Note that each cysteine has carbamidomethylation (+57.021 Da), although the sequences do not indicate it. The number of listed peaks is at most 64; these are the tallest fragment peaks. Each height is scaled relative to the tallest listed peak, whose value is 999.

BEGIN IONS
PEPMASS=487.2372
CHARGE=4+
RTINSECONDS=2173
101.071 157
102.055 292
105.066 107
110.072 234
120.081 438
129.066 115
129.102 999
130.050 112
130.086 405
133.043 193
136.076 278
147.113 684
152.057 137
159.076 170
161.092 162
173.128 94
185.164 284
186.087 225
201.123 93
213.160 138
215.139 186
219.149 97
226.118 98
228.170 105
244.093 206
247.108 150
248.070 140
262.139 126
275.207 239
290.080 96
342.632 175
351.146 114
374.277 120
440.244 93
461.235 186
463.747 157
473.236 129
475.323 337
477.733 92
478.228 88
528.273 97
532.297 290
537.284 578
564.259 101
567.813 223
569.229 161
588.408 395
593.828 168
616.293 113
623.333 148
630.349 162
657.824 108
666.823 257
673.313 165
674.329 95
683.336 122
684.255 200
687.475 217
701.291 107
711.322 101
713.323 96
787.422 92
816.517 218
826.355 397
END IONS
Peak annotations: y(1) = 147.113; y(2) = 275.207; y(3) = 374.277; y(4) = 475.323; y(5) = 588.408; y(6) = 687.475; y(7) = 816.517; y(9)(2+) = 532.297; y(10)(2+) = 567.813; b(5) = 569.229; b(6) = 684.255; b(6)(2+) = 342.632; y(1)-H2O = 129.102; y(1)-NH3 = 130.086; y(11)-NH3(2+) = 623.333; a(2) = 161.092; immonium Q = 101.071; immonium E = 102.055; immonium H = 110.072; immonium C(cam) = 133.043
Candidate: STHNEDQASCEVLTVKK
Confidence: 99%
Next best: none
PTMs: only the fixed ones | Elemental formula: C79H132N24O31S | Explained intensity: 45%

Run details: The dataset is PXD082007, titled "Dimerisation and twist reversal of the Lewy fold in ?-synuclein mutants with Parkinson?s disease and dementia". Sampled organism(s): Homo sapiens. Conditions of this sample: material: brain; extract: sarkosyl-insoluble fraction; method: label-free LC-MS/MS, Q Exactive Plus. The protein sample was treated with trypsin for digestion. Tandem mass spectra were obtained by HCD.